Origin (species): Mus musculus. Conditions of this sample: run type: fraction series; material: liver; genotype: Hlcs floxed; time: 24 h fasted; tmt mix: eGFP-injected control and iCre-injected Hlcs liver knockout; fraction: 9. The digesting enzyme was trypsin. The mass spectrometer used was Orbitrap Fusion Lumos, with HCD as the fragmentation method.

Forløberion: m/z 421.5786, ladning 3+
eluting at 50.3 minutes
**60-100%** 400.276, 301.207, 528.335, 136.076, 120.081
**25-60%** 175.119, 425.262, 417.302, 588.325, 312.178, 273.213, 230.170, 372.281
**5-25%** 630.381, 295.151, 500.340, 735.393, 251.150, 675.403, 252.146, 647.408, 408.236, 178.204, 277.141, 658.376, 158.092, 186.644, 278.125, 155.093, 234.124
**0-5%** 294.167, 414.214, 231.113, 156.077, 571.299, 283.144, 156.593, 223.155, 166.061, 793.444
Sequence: (tmt)-AVQFYLHR
Assignment confidence: 99%
Modifications: a TMT 6/10/11-plex tag on the N-terminus; Formula: C57[13C]4H92N15[15N]O13; Calculated mass: 1261.7134 Da; Precursor error: +0.4 ppm; Matched intensity: 86%; Observed mass: 1261.714 Da; Residues whose order the peaks leave open: none
Annotation:
400.276  b2
301.207  b1
528.335  b3
136.076  imm. Y
120.081  imm. F
175.119  y1
425.262  y3
588.325  y4
312.178  y2
273.213  a1
230.170  cleaved tag
372.281  a2
295.151  y2-NH3
500.340  a3
735.393  y5
251.150  internal LH
675.403  b4
647.408  a4
408.236  y3-NH3
658.376  b4-NH3
158.092  y1-NH3
294.167  y2-H2O
414.214  internal YLH
571.299  y4-NH3
156.593  y2++
223.155  internal LH-CO